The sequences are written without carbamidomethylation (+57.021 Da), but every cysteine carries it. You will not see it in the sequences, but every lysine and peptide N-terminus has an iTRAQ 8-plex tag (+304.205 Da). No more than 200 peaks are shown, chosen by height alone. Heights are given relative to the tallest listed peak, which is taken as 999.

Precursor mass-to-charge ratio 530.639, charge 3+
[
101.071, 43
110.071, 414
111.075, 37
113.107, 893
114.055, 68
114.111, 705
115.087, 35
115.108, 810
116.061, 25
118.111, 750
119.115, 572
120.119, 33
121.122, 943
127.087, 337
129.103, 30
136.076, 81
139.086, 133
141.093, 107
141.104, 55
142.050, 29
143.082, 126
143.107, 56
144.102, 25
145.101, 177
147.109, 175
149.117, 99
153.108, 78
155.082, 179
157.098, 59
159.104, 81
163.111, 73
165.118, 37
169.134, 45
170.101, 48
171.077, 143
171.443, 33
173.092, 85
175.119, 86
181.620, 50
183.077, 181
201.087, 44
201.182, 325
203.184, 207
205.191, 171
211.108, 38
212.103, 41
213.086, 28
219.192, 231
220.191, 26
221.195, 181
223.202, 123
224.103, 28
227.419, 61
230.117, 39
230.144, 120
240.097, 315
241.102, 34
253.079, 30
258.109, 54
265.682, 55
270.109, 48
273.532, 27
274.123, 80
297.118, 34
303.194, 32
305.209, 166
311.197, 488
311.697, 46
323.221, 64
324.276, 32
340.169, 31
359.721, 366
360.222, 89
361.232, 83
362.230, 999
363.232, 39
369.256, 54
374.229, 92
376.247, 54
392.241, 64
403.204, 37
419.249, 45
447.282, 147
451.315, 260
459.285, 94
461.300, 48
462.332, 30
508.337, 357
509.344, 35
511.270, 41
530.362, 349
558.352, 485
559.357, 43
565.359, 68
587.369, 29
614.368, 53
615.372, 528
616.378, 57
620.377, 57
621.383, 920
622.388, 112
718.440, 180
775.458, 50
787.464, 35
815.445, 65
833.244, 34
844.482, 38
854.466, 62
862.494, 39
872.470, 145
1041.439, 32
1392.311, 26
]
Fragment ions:
451.32: y1
508.34: y2
621.38: y3
311.20: y3^2+
718.44: y4
359.72: y4^2+
775.46: y5
862.49: y6
362.23: b1
459.29: b2
558.35: b3
615.37: b4
815.45: b6
872.47: b7
844.48: y6-H2O
854.47: b7-H2O
127.09: int(GP-CO)
129.10: int(VG-CO)
143.08: int(GP(ox)-CO)
155.08: int(GP)
157.10: int(VG)
171.08: int(GP(ox))
173.09: int(P(ox)S-CO)
183.08: int(P(ox)S-H2O)
201.09: int(P(ox)S)
211.11: int(PP(ox))
240.10: int(GP(ox)S-H2O)
258.11: int(GP(ox)S)
305.21: intact tag
113.11: reporter ion
114.11: reporter ion
115.11: reporter ion
118.11: reporter ion
119.12: reporter ion
120.12: reporter ion
121.12: reporter ion
241.10: int(GP(ox)S-H2O) isotope
311.70: y3^2+ isotope
360.22: y4^2+ isotope
363.23: b1 isotope
509.34: y2 isotope
559.36: b3 isotope
616.38: b4 isotope
622.39: y3 isotope
Best candidate: GPVGP(ox)SGPP(ox)GK
Estimated probability: 0.90
Formula: C56[13C]14H116N18[15N]2O21
Monoisotopic mass: 1588.9034 Da
Intensity explained: 69%
Bonds covered: 10 of 10
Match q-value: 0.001

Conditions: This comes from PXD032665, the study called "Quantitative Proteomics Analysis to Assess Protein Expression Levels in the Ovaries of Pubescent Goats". Sampled organism(s): Capra hircus. Experimental condition: strain: Anhui white goat; material: ovary; itraq mix: prepubertal and pubertal ovaries. Proteins were subjected to digestion with trypsin. Instrument: Q Exactive HF.